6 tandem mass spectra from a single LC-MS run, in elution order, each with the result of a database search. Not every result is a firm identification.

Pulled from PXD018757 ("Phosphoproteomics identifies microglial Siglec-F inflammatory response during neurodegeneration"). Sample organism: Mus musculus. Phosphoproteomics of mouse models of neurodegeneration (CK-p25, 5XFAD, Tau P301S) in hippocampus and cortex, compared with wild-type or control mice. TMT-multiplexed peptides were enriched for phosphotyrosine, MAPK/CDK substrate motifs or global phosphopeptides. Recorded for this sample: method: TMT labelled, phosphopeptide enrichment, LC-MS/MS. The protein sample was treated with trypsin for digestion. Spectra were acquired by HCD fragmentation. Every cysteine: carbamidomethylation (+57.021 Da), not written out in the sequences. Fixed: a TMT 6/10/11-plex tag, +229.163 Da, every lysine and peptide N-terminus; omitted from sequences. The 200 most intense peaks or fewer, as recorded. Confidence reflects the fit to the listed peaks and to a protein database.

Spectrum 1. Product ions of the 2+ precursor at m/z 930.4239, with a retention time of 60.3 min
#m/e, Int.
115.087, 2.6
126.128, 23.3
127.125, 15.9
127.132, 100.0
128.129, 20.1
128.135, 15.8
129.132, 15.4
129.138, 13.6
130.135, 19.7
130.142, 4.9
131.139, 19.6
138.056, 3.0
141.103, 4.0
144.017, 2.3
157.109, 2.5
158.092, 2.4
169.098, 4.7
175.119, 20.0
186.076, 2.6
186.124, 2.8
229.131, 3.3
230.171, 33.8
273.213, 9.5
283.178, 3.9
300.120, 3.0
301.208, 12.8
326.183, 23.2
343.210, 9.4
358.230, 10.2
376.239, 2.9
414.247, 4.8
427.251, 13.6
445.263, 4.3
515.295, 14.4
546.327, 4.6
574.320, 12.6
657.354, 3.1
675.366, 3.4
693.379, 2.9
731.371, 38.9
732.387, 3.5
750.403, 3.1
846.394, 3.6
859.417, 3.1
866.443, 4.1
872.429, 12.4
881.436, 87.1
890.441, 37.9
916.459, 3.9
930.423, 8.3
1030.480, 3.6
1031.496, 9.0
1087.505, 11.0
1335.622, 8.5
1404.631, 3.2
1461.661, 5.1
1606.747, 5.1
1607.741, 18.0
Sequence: AGS[+79.9663]FTGPSDSETAPAR
Est. probability: 95%
Intensity explained: 83%; Order not shown by the fragments: F4-T5, P7-S8, S10-E11, P14-A15
Annotated peaks: reporter ion 127.13, precursor-98^2 881.44, y7 731.37, tag ion 230.17, reporter ion 126.13, y3-17 326.18, reporter ion 128.13, y1 175.12, reporter ion 130.14, reporter ion 131.14, reporter ion 127.13, reporter ion 128.14, reporter ion 129.13, y5 515.30, reporter ion 129.14, b3-98 427.25, b1 301.21, b4-98 574.32, y11 1087.51, b2 358.23, a1 273.21, y3 343.21, b9-98 1031.50, y13 1335.62, precursor^2 930.42, y15-98 1461.66, reporter ion 130.14, y4 414.25, internal AP 169.10, internal AP-28 141.10, y10 1030.48, y8 846.39, b6-98 732.39, b5-98 675.37, y2-17 229.13, y14-98 1404.63, internal PSD 300.12, y1-18 157.11, y1-17 158.09

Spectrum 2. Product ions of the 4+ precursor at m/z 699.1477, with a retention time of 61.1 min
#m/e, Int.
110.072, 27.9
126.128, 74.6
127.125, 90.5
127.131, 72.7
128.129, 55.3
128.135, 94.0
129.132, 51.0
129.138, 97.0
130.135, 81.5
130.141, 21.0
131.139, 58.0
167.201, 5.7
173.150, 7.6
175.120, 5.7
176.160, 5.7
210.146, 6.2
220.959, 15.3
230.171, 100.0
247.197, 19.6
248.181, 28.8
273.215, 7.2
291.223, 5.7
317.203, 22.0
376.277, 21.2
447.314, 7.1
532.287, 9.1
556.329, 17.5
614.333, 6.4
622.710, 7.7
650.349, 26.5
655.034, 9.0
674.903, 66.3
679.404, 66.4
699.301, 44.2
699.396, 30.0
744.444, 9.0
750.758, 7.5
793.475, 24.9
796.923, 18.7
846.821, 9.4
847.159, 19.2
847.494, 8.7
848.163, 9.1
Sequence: SPAEAKS[+79.9663]PAEVKSPAEAK
Est. probability: 80%
Other possibilities: SPAEAKSPAEVKS[+79.9663]PAEAK 10%
Positional isomers that this scan does not fully resolve.
Annotated peaks (best match): tag ion 230.17, reporter ion 129.14, reporter ion 128.14, reporter ion 127.13, reporter ion 130.14, reporter ion 126.13, reporter ion 127.13, reporter ion 131.14, reporter ion 128.13, reporter ion 129.13, b1 317.20, y1 376.28, reporter ion 130.14, b7-98^2 556.33, y5 744.44, b12^3 655.03, y2 447.31, b4 614.33

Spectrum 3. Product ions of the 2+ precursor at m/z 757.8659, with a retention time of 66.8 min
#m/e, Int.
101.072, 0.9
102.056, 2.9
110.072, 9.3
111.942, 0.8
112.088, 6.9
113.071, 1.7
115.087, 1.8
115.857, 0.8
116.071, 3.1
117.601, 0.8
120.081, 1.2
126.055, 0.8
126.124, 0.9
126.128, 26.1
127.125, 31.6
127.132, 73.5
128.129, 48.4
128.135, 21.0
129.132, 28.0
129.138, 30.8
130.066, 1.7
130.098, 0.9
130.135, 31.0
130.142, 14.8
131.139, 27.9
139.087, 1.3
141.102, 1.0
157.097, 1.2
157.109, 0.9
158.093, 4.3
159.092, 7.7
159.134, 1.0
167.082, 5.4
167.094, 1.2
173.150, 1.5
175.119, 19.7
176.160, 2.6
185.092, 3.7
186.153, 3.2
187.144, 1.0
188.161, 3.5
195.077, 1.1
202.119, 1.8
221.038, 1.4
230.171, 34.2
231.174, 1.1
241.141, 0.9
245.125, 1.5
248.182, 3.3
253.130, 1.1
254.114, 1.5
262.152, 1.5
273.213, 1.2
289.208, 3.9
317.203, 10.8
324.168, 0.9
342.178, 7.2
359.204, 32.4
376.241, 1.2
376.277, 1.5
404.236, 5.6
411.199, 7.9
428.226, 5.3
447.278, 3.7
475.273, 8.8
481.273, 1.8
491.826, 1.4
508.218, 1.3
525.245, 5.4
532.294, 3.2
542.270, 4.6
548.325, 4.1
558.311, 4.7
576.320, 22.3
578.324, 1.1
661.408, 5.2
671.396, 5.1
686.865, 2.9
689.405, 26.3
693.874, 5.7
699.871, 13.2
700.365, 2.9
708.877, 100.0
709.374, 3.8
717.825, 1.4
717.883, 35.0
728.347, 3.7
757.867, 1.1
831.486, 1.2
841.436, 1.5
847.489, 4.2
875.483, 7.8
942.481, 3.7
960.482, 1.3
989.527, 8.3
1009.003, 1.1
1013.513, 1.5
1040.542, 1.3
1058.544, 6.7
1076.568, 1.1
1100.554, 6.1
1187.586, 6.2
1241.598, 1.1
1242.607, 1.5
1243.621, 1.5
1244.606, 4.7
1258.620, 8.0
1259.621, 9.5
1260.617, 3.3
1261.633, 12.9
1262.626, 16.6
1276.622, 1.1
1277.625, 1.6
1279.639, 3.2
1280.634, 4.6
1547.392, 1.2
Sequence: SSATLWNS[+79.9663]PSR
Est. probability: 99%
Intensity explained: 76%; Order not shown by the fragments: none
Annotated peaks: precursor-98^2 708.88, reporter ion 127.13, reporter ion 128.13, tag ion 230.17, y3 359.20, reporter ion 127.13, reporter ion 130.14, reporter ion 129.14, reporter ion 129.13, reporter ion 131.14, b5 689.41, reporter ion 126.13, b4 576.32, reporter ion 128.14, y1 175.12, reporter ion 130.14, b1 317.20, b3 475.27, b7 989.53, b6 875.48, imm W 159.09, y3-17 342.18, imm R-17 112.09, b8-98 1058.54, y10-98 1100.55, b2 404.24, internal PS-18 167.08, y4-98 428.23, a5 661.41, b5-18 671.40, b4-18 558.31, y5-98 542.27, y1-17 158.09, a6 847.49, a4 548.33, a1 289.21, precursor-98^2 13C 709.37, y6-98 728.35, y8-98 942.48, internal PS 185.09, a3 447.28, y9-98 1013.51, y2-17 245.13, y2 262.15, y7-98 841.44, a2 376.24, internal PS-28 157.10, precursor^2 757.87, tag ion 13C 231.17, y1-18 157.11, reporter ion 126.12

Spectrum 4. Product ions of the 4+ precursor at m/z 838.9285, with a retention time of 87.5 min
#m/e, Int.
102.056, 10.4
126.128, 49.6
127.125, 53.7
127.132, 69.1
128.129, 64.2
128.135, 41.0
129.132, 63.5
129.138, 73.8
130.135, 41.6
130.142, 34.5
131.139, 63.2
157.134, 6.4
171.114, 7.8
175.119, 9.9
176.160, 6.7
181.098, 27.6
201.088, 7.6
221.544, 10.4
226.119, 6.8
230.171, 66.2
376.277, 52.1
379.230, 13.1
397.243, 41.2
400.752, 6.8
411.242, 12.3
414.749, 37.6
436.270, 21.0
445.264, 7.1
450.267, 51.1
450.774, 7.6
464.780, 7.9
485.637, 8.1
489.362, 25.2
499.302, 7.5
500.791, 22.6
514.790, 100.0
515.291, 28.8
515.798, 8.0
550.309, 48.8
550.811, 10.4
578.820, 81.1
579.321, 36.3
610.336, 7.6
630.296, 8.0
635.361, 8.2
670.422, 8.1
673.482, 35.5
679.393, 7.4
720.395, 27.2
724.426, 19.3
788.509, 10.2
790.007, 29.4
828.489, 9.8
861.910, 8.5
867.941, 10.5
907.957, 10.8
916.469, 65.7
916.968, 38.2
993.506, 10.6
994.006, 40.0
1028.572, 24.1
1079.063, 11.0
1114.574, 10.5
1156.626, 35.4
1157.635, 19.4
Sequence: RAAAASAAEAGIAT[+79.9663]PGTEGERDSDDALLK
Est. probability: 98%
Intensity explained: 79%; Order not shown by the fragments: R1-A5, A13-T14, G16-D24, A26-L27
Annotated peaks: b9^2 514.79, b11^2 578.82, reporter ion 129.14, reporter ion 127.13, tag ion 230.17, y15^2 916.47, reporter ion 128.13, reporter ion 129.13, reporter ion 131.14, reporter ion 127.13, y1 376.28, b8^2 450.27, reporter ion 126.13, b10^2 550.31, reporter ion 130.14, reporter ion 128.14, y15^2 13C 916.97, b7^2 414.75, b11^2 13C 579.32, y4 673.48, b11 1156.63, reporter ion 130.14, b9^2 13C 515.29, y2 489.36, b9 1028.57, b11 13C 1157.64, b6^2 379.23, y15-17^2 907.96, y17-98^2 993.51, y14^2 867.94, b10^2 13C 550.81, imm E 102.06, y5 788.51, b7 828.49, b12^2 635.36, b5 670.42, b9^2 13C2 515.80, internal GI 171.11, b8^2 13C 450.77, internal AE 201.09

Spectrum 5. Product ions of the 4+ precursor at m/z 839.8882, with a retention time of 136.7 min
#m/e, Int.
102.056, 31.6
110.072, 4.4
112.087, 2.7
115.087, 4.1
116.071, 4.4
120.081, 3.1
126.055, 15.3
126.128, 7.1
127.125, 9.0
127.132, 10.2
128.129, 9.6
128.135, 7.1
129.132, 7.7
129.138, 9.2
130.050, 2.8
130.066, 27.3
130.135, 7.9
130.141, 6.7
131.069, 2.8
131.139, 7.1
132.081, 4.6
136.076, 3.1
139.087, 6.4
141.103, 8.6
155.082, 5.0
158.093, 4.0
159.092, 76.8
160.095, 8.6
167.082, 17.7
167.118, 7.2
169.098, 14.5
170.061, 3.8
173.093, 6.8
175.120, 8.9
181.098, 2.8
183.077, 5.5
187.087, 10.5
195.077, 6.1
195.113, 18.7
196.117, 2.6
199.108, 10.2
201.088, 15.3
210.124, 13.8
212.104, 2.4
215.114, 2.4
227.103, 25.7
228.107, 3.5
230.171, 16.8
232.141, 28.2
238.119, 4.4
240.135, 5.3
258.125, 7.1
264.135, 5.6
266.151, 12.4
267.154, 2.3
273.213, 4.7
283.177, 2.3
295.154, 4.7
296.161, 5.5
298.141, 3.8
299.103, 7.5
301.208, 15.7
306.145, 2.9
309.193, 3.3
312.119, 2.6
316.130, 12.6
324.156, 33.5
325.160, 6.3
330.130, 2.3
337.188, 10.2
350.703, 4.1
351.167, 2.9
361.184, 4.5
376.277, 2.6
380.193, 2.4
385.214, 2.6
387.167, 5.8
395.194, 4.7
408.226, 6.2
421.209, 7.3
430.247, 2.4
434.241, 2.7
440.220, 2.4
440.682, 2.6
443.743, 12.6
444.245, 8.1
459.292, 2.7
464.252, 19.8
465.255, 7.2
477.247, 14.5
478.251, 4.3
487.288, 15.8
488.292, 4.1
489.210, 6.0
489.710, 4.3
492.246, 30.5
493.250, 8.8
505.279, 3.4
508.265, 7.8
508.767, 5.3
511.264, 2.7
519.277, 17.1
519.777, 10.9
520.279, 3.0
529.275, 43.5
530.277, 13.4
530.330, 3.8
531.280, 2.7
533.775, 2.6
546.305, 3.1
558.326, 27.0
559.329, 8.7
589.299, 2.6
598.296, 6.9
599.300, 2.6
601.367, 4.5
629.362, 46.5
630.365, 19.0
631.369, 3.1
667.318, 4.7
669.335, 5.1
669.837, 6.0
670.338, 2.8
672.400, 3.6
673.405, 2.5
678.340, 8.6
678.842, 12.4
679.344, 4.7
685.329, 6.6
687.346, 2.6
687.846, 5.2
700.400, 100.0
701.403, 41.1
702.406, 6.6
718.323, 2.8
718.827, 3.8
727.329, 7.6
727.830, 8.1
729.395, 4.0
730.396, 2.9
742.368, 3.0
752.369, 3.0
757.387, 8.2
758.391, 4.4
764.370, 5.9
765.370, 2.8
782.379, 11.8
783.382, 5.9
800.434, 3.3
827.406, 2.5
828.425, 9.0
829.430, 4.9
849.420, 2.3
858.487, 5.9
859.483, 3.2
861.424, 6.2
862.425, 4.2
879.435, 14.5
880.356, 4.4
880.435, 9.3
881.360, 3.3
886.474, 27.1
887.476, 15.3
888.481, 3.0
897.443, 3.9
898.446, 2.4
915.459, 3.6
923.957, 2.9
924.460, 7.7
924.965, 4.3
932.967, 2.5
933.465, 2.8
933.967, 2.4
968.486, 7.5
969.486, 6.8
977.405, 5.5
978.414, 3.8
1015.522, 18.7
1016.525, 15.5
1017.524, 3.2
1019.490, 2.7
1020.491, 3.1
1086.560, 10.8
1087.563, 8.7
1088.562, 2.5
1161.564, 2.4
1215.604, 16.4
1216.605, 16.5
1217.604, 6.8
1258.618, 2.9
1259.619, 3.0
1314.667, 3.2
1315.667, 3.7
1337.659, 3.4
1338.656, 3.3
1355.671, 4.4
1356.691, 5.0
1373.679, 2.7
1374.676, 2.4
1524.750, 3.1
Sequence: AWAAAWEAEVPPEPAPPAAAS[+79.9663]PPSS[+79.9663]PAEGR
Est. probability: 95%
Intensity explained: 70%; Order not shown by the fragments: P11-S21, P23-S25, P26-A27
Annotated peaks: b5 700.40, imm W 159.09, b4 629.36, y5 529.28, b5 13C 701.40, internal PPE 324.16, imm E 102.06, internal PPEPA 492.25, y2 232.14, b6 886.47, b3 558.33, internal PE 227.10, b4 13C 630.37, internal PP 195.11, b7 1015.52, tag ion 230.17, b9 13C 1216.61, b9 1215.60, b2 487.29, b1 301.21, b7 13C 1016.53, b6 13C 887.48, internal EA 201.09, internal PA 169.10, y9-98 879.44, y5 13C 530.28, internal WE 316.13, internal PAP 266.15, y8-98 782.38, b8 1086.56, internal PE-28 199.11, internal APPA 337.19, reporter ion 127.13, reporter ion 128.13, y9-98 13C 880.44, reporter ion 129.14, reporter ion 127.13, y1 175.12, internal PPEPA 13C 493.25, b8 13C 1087.56, b3 13C 559.33, internal PA-28 141.10, imm W 13C 160.10, y15-98^2 13C 727.83, reporter ion 130.14, reporter ion 129.13, y15-98^2 727.33, internal PPEP 421.21, internal PP-28 167.12, reporter ion 128.14, reporter ion 126.13, reporter ion 131.14, internal WA 258.13, y6-98 598.30, b9 13C2 1217.60, internal EA-28 173.09, reporter ion 130.14, b5 13C2 702.41, y7-98 685.33, internal PPE 13C 325.16, internal PPAAA 408.23, y9^2 489.21, a6 858.49, y8-98 13C 783.38, internal AWE 387.17, y9 977.41, internal EA-18 183.08, internal PAA 240.14, internal PEPA 395.19, a1 273.21, a4 601.37, y3 361.18, y8 880.36, y9^2 13C 489.71, b2 13C 488.29, y1-17 158.09, a3 530.33, y9 13C 978.41, internal EPA 298.14, b10 13C 1315.67, a5 672.40, internal PE 13C 228.11, internal PAPPAA 505.28, y8 13C 881.36, b7 13C2 1017.52, b10 1314.67, b4 13C2 631.37, b6 13C2 888.48, internal PPE-18 306.15, y3^2 181.10, y28^4 718.32, imm R-17 112.09, y5-18 511.26, a2 459.29, internal PAPPA 434.24, y5 13C2 531.28, y6-98 13C 599.30, y8^2 440.68, internal EAE-18 312.12, internal PP 13C 196.12, internal PPEPAP 589.30, a5 13C 673.41, b8 13C2 1088.56, y9-98^2 440.22, y2-17 215.11, internal PAP 13C 267.15, internal EAE 330.13

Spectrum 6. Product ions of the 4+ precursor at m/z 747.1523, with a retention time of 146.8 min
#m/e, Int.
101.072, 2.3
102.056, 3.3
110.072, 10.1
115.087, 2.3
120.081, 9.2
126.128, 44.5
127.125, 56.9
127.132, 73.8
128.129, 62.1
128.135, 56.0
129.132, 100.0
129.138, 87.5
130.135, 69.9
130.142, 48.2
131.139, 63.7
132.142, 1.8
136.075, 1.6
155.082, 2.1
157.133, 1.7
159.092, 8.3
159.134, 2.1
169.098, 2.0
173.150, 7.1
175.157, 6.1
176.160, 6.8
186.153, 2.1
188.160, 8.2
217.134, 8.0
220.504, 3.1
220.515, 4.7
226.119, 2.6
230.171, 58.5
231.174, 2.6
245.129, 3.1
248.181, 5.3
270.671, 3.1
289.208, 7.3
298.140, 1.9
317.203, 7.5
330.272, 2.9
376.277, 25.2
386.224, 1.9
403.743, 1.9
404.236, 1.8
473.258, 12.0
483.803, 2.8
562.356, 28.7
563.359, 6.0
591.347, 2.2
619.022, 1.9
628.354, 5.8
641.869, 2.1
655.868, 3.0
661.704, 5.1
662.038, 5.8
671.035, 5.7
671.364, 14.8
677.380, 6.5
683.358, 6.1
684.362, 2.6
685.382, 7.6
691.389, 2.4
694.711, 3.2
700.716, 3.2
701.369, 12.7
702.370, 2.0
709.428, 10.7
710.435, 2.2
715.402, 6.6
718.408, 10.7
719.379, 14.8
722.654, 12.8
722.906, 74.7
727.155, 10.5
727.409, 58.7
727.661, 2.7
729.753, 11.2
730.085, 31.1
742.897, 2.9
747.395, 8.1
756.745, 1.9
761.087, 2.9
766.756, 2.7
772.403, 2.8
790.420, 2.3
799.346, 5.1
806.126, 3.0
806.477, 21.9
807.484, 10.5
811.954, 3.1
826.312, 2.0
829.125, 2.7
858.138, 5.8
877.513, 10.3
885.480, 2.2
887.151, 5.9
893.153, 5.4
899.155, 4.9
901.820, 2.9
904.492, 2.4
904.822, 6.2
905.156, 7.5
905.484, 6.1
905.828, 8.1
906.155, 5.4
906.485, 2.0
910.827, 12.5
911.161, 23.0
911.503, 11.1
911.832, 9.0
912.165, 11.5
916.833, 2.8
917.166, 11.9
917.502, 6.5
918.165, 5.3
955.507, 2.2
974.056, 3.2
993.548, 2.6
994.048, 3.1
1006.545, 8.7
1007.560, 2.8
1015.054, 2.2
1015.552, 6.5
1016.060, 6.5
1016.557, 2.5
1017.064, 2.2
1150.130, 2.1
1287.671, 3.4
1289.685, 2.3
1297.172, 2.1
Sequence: SSS[+79.9663]LDALGPARKEEEAPFWK
Est. probability: 90%
Other possibilities: SS[+79.9663]SLDALGPARKEEEAPFWK 5%
Positional isomers that this scan does not fully resolve.
Intensity explained: 61%; Order not shown by the fragments: S3-D5, A6-E15
Annotated peaks (best match): reporter ion 129.13, reporter ion 129.14, reporter ion 127.13, reporter ion 130.14, reporter ion 131.14, reporter ion 128.13, tag ion 230.17, reporter ion 127.13, reporter ion 128.14, reporter ion 130.14, reporter ion 126.13, y2 562.36, y1 376.28, y4 806.48, precursor-98^4 722.65, b5-98 701.37, b3-98 473.26, y15^3 729.75, y3 709.43, y4 13C 807.48, y5 877.51, imm F 120.08, imm W 159.09, b1 317.20, a1 289.21, y2 13C 563.36, b5 799.35, imm E 102.06, y13-17^2 13C 994.05, precursor-17^4 742.90, b6-98 772.40, internal GPA 226.12, y13-17^2 993.55, tag ion 13C 231.17, y3 13C 710.44, b5-98 13C 702.37, internal EAP 298.14, b2-18 386.22, y4^2 403.74, b2 404.24, reporter ion 13C 132.14